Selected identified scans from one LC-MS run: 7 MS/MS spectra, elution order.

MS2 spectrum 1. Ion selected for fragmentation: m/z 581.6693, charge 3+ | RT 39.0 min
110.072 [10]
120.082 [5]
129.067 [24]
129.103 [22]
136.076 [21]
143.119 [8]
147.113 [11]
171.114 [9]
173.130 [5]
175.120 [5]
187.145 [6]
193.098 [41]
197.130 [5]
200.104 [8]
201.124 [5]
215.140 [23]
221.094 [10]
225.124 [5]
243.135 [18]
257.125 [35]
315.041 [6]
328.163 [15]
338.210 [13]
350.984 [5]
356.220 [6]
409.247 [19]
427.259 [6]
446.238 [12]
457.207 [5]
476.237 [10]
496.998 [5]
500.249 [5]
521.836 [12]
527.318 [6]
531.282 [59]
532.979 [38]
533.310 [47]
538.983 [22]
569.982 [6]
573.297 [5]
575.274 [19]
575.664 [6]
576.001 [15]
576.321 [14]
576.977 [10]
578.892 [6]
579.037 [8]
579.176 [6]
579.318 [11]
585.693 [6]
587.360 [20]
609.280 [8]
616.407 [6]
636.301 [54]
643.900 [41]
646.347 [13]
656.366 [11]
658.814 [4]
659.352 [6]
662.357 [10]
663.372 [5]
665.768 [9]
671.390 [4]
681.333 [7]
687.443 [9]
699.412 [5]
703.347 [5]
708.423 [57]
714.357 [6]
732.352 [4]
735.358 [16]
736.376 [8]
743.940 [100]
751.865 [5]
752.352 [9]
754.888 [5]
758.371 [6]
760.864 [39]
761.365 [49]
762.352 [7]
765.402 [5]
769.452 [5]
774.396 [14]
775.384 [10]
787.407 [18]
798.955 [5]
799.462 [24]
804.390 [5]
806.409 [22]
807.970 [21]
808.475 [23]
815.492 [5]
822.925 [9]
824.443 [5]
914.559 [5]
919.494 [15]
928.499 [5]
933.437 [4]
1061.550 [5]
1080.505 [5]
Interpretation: GAQAELMKVQALEKVK, 0.99
Labelled peaks: 129.067 is b2; 129.103 is y1-H2O; 147.113 is y1; 257.125 is b3; 328.163 is b4; 457.207 is b5; 521.836 is y9^2; 538.983 is y14^3; 575.664 is parent-H2O^3; 587.360 is y10^2; 616.407 is y5; 643.900 is y11^2; 687.443 is y6; 699.412 is y12-H2O^2; 708.423 is y12^2; 743.940 is y13^2; 798.955 is b15^2; 799.462 is y14-NH3^2; 807.970 is y14^2; 808.475 is y14^2 M+1; 928.499 is b9

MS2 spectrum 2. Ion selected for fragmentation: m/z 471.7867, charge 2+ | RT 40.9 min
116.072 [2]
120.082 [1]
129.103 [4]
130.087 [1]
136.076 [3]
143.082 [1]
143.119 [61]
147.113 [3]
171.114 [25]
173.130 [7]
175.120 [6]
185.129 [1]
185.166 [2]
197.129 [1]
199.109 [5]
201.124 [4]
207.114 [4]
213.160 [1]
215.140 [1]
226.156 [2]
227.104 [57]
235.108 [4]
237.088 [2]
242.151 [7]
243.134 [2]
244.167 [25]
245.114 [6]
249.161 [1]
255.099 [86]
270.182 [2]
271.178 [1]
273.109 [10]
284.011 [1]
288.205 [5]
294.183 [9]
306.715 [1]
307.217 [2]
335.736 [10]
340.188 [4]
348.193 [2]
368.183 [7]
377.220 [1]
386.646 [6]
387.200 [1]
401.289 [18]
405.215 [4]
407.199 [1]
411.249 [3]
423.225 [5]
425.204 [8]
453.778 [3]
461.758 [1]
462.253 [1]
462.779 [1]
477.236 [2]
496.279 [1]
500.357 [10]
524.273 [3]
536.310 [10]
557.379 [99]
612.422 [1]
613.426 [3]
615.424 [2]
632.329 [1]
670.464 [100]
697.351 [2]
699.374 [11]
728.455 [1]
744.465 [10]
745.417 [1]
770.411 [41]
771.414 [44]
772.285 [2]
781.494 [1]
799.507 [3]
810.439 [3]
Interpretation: (+42.01)-TEIGVLLR, 0.99
Labelled peaks: 116.072 is a1; 143.119 is internal IG-CO; 171.114 is internal IG; 175.120 is y1; 185.166 is internal VL-CO; 213.160 is internal VL; 215.140 is internal EI-CO; 243.134 is internal EI; 245.114 is a2; 255.099 is b2-H2O; 270.182 is internal IGV; 271.178 is y2-NH3; 273.109 is b2; 288.205 is y2; 335.736 is y6^2; 368.183 is b3-H2O; 401.289 is y3; 425.204 is b4-H2O; 462.779 is parent-H2O^2; 500.357 is y4; 524.273 is b5-H2O; 557.379 is y5; 670.464 is y6; 781.494 is y7-H2O; 799.507 is y7

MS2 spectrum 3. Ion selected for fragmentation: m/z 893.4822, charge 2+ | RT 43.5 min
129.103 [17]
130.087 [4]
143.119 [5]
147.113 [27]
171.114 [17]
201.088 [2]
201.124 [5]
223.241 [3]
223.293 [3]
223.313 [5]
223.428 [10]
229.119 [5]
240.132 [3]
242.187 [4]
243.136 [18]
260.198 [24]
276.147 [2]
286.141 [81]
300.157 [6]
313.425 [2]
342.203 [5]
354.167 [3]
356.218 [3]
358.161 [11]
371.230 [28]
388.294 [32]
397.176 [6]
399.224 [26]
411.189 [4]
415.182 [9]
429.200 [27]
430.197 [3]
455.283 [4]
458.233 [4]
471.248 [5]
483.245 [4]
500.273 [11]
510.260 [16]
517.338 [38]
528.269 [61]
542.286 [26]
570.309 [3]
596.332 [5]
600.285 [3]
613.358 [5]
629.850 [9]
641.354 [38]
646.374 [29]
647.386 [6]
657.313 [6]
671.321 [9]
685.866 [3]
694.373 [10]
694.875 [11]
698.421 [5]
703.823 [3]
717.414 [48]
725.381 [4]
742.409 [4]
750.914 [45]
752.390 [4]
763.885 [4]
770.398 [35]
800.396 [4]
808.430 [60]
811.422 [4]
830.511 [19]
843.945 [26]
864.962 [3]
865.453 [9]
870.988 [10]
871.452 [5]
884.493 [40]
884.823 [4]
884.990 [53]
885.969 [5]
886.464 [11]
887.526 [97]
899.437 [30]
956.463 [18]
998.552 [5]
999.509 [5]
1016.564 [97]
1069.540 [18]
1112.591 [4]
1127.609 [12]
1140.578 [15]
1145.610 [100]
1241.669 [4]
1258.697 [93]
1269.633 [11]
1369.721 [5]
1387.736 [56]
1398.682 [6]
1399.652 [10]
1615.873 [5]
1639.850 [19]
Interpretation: VADLELEEGLAEEKLK, 0.99
Labelled peaks: 129.103 is y1-H2O; 130.087 is y1-NH3; 143.119 is a2; 147.113 is y1; 171.114 is b2; 201.088 is internal AE; 201.124 is internal DL-CO; 229.119 is internal DL; 242.187 is y2-H2O; 243.136 is internal LE; 260.198 is y2; 286.141 is b3; 300.157 is internal ADL; 356.218 is internal LEL; 358.161 is internal DLE; 371.230 is a4; 388.294 is y3; 399.224 is b4; 429.200 is internal ADLE; 471.248 is internal DLEL; 500.273 is y9-NH3^2; 510.260 is b5-H2O; 517.338 is y4; 528.269 is b5; 613.358 is a6; 629.850 is y11^2; 641.354 is b6; 646.374 is y5; 685.866 is y12-NH3^2; 694.373 is y12^2; 694.875 is y12^2 M+1; 717.414 is y6; 742.409 is y13-NH3^2; 750.914 is y13^2; 752.390 is b7-H2O; 763.885 is b14^2; 770.398 is b7; 808.430 is y14^2; 811.422 is b15-H2O^2; 830.511 is y7; 843.945 is y15^2; 887.526 is y8; 899.437 is b8; 956.463 is b9; 998.552 is y9-H2O; 1016.564 is y9; 1069.540 is b10; 1112.591 is a11; 1127.609 is y10-H2O; 1140.578 is b11; 1145.610 is y10; 1241.669 is y11-NH3; 1258.697 is y11; 1269.633 is b12; 1369.721 is y12-H2O; 1387.736 is y12; 1398.682 is b13; 1639.850 is b15

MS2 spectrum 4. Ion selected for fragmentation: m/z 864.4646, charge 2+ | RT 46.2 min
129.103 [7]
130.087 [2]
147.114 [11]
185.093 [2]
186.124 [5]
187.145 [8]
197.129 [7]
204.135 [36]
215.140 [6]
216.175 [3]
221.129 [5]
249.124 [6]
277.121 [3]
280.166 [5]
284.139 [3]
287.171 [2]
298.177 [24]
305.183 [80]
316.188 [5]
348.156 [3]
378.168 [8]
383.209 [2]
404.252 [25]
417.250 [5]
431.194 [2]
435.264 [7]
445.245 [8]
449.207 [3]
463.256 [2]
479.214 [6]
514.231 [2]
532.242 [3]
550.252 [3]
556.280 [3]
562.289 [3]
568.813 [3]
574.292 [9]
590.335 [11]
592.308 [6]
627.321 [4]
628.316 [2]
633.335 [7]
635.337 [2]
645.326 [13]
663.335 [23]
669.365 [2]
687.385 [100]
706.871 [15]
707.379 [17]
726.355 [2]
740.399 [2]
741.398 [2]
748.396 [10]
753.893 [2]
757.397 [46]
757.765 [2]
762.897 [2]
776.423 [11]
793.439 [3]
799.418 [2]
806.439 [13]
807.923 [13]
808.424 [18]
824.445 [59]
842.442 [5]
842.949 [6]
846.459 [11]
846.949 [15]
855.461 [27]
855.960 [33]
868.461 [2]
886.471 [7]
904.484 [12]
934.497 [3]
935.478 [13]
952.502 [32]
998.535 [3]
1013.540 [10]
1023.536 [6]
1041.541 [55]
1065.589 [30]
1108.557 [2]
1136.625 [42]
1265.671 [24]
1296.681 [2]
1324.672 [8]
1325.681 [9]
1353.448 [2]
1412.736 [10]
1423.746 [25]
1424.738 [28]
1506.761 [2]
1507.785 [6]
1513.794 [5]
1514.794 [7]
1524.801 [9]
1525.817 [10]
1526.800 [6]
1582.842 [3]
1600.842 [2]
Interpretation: LTTFQ(+0.98)ALQHPWVTGK, 0.99
Labelled peaks: 129.103 is y1-H2O; 130.087 is y1-NH3; 147.114 is y1; 186.124 is y2-H2O; 187.145 is a2; 197.129 is b2-H2O; 204.135 is y2; 215.140 is b2; 221.129 is internal TF-CO; 249.124 is internal TF; 277.121 is internal FQ(+0.98); 284.139 is internal PW; 287.171 is y3-H2O; 298.177 is b3-H2O; 305.183 is y3; 316.188 is b3; 348.156 is internal FQ(+0.98)A; 378.168 is internal TFQ(+0.98); 383.209 is internal PWV; 404.252 is y4; 435.264 is a4; 445.245 is b4-H2O; 449.207 is internal TFQ(+0.98)A; 463.256 is b4; 479.214 is internal TTFQ(+0.98); 568.813 is y10^2; 574.292 is b5-H2O; 590.335 is y5; 592.308 is b5; 633.335 is y11^2; 645.326 is b6-H2O; 663.335 is b6; 687.385 is y6; 706.871 is y12^2; 707.379 is y12^2 M+1; 748.396 is y13-H2O^2; 753.893 is b13-H2O^2; 757.397 is y13^2; 762.897 is b13^2; 776.423 is b7; 806.439 is y7-H2O; 807.923 is y14^2; 808.424 is y14^2 M+1; 824.445 is y7; 855.461 is parent-H2O^2; 855.960 is parent-NH3^2; 886.471 is b8-H2O; 904.484 is b8; 934.497 is y8-H2O; 935.478 is y8-NH3; 952.502 is y8; 1013.540 is a9; 1023.536 is b9-H2O; 1041.541 is b9; 1065.589 is y9; 1136.625 is y10; 1265.671 is y11; 1296.681 is a11; 1324.672 is b11; 1325.681 is b11 M+1; 1412.736 is y12; 1423.746 is b12; 1424.738 is b12 M+1; 1513.794 is y13; 1514.794 is y13 M+1; 1524.801 is b13; 1525.817 is b13 M+1

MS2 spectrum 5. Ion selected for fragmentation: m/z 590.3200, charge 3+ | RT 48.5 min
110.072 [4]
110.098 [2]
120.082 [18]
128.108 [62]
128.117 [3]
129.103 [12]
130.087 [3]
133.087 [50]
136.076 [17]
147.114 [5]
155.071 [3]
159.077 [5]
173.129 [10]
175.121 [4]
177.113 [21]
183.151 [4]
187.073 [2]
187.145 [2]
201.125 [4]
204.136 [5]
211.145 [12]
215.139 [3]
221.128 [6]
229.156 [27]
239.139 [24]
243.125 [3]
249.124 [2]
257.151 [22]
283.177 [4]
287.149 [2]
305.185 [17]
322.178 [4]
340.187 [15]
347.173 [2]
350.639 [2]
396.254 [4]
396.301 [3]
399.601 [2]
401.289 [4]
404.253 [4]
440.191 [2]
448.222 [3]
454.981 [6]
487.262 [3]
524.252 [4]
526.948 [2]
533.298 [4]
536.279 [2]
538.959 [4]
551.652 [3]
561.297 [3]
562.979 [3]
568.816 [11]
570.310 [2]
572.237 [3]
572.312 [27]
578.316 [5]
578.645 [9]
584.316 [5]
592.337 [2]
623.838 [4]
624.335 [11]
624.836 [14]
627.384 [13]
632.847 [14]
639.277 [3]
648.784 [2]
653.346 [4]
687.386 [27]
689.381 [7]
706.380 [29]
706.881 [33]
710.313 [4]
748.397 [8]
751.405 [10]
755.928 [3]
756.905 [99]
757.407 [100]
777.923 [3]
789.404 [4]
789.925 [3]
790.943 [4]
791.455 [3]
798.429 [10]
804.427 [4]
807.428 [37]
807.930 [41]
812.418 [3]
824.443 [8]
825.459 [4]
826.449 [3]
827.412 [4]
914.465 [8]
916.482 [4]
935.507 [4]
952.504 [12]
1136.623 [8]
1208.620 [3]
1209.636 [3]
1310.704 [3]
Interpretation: (+42.01)-LTTFQALQHPWVTGK, 0.99
Labelled peaks: 110.072 is imm H; 120.082 is imm F; 128.108 is a1; 129.103 is y1-H2O; 130.087 is y1-NH3; 147.114 is y1; 159.077 is internal TG; 173.129 is internal VT-CO; 201.125 is internal VT; 204.136 is y2; 221.128 is internal TF-CO; 229.156 is a2; 239.139 is b2-H2O; 249.124 is internal TF; 257.151 is b2; 305.185 is y3; 340.187 is b3-H2O; 347.173 is internal FQA; 404.253 is y4; 448.222 is internal TFQA; 487.262 is b4-H2O; 533.298 is y9^2; 568.816 is y10^2; 584.316 is parent-H2O^3; 623.838 is y11-H2O^2; 624.335 is y11-NH3^2; 624.836 is y11-NH3^2 M+1; 632.847 is y11^2; 687.386 is y6; 706.380 is y12^2; 706.881 is y12^2 M+1; 748.397 is y13-NH3^2; 756.905 is y13^2; 757.407 is y13^2 M+1; 798.429 is y14-H2O^2; 807.428 is y14^2; 807.930 is y14^2 M+1; 824.443 is y7; 952.504 is y8; 1136.623 is y10

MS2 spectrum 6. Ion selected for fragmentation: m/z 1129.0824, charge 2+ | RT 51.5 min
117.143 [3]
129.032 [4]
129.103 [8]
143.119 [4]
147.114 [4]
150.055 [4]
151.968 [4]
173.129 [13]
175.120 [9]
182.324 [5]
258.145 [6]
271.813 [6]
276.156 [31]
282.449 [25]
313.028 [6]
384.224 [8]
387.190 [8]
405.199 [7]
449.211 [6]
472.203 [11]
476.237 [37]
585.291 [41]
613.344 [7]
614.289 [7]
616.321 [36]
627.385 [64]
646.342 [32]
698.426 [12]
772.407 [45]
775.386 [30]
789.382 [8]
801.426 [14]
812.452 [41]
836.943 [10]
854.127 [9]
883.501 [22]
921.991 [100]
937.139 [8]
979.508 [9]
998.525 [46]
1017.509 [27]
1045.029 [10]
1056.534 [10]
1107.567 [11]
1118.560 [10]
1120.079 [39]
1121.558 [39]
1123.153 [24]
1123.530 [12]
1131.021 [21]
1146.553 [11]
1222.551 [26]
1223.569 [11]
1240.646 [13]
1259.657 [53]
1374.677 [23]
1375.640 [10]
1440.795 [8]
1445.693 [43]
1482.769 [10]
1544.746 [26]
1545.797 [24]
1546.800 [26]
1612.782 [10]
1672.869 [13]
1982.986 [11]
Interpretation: AVEDGIKVADLELEEGLAEEK, 0.99
Labelled peaks: 129.103 is y1-H2O; 143.119 is a2; 147.114 is y1; 258.145 is y2-H2O; 276.156 is y2; 387.190 is y3-H2O; 405.199 is y3; 472.203 is b5; 476.237 is y4; 585.291 is b6; 646.342 is y6; 775.386 is y7; 812.452 is b8; 836.943 is y15^2; 883.501 is b9; 921.991 is y17^2; 979.508 is y18^2; 998.525 is b10; 1017.509 is y9; 1120.079 is parent-H2O^2; 1146.553 is y10; 1240.646 is b12; 1259.657 is y11; 1374.677 is y12; 1445.693 is y13; 1482.769 is b14; 1672.869 is y15

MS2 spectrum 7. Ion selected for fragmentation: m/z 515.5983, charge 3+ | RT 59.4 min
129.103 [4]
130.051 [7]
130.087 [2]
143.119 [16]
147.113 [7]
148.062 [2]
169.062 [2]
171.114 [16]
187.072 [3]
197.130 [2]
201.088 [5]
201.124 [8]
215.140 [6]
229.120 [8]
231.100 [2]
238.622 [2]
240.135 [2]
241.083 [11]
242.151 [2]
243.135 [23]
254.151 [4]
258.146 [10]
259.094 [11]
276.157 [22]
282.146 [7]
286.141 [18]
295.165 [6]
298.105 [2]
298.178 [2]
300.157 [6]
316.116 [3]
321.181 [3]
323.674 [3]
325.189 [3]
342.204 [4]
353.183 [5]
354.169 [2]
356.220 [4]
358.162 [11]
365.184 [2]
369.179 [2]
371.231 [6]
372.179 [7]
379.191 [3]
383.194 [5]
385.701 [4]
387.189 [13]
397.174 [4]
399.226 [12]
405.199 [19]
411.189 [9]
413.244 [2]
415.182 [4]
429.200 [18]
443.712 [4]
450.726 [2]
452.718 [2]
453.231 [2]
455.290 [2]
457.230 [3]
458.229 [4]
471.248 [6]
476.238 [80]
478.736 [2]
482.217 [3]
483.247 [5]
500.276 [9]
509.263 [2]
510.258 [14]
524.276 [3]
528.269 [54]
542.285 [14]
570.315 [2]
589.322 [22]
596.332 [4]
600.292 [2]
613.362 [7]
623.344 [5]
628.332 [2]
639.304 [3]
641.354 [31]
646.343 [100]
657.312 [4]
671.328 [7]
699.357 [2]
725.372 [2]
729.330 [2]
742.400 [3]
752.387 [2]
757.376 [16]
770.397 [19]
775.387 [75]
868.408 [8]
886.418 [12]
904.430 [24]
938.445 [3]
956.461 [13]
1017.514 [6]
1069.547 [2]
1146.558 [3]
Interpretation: VADLELEEGLAEEK, 0.99
Labelled peaks: 129.103 is y1-H2O; 130.087 is y1-NH3; 143.119 is a2; 147.113 is y1; 171.114 is b2; 187.072 is internal AD; 201.088 is internal AE; 201.124 is internal DL-CO; 215.140 is internal LE-CO; 229.120 is internal DL; 231.100 is internal EE-CO; 238.622 is y4^2; 241.083 is internal EE-H2O; 242.151 is internal GLA; 243.135 is internal LE; 258.146 is a3; 259.094 is internal EE; 276.157 is y2; 286.141 is b3; 295.165 is y5^2; 298.105 is internal EEG-H2O; 300.157 is internal ADL; 316.116 is internal EEG; 323.674 is y6^2; 354.169 is internal ELE-H2O; 356.220 is internal LEL; 358.162 is internal DLE; 371.231 is a4; 372.179 is internal ELE; 379.191 is y7-H2O^2; 387.189 is y3-H2O; 399.226 is b4; 405.199 is y3; 429.200 is internal ADLE; 443.712 is y8-H2O^2; 452.718 is y8^2; 458.229 is y4-H2O; 471.248 is internal DLEL; 476.238 is y4; 500.276 is a5; 509.263 is y9^2; 510.258 is b5-H2O; 528.269 is b5; 589.322 is y5; 613.362 is a6; 623.344 is b6-H2O; 628.332 is y6-H2O; 641.354 is b6; 646.343 is y6; 742.400 is a7; 752.387 is b7-H2O; 757.376 is y7-H2O; 770.397 is b7; 775.387 is y7; 886.418 is y8-H2O; 904.430 is y8; 938.445 is b9-H2O; 956.461 is b9; 1017.514 is y9; 1069.547 is b10; 1146.558 is y10

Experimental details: The analysed material came from Homo sapiens. enzyme=trypsin. Fragmentation | HCD.